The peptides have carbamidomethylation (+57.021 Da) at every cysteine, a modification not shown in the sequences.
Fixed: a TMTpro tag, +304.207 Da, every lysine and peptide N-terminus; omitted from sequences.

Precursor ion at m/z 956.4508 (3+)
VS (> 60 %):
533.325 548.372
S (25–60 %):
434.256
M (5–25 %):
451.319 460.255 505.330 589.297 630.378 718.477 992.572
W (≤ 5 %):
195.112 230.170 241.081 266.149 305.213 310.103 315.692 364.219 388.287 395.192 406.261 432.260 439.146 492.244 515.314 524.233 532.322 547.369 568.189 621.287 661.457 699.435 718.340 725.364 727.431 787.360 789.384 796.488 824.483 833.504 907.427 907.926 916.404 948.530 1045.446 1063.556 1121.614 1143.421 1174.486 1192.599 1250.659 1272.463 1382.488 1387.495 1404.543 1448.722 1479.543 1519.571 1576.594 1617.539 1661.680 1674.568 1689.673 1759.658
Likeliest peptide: EVPPPPAEES(ph)EEEDDDGLPK
Conf.: very high, 99%
Mods: phosphorylation on S10
Chemical formula: C108[13C]14H190N23[15N]4O49P
Calculated monoisotopic mass: 2866.3294 Da
Mass error: +0.4 ppm
Bonds covered: 16 of 19
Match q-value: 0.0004
Protein: Anthrax toxin receptor 1 (ANTXR1, Q9H6X2)
Neutral mass: 2866.331 Da
Residues whose order the peaks leave open: P6-A7, S10-E12
Ions assigned:
195.112,internal PP
266.149,internal PPA
305.213,whole tag
395.192,internal PPAE
406.261,a1+
434.256,b1+
451.319,y1+
460.255,internal PPPPA
492.244,internal PPPAE
505.330,a2+
515.314,b2-H2O+
524.233,internal PPAEE
533.325,b2+
548.372,y2+
589.297,internal PPPPAE
621.287,internal PPPAEE
630.378,b3+
661.457,y3+
699.435,a4+
718.477,y4+
727.431,b4+
796.488,a5+
824.483,b5+
833.504,y5+
948.530,y6+
992.572,b7+
1063.556,y7+
1121.614,b8+
1192.599,y8+
1250.659,b9+
1448.722,b11-H3PO4+

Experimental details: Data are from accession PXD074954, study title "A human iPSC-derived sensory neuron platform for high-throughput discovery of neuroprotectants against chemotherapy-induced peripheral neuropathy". The sample originates from Homo sapiens. Sample details: run type: fraction series; extract: Fe-NTA phosphopeptide enrichment; fraction: 17. Enzyme: trypsin. Spectra were acquired by HCD fragmentation; the instrument was Orbitrap Ascend.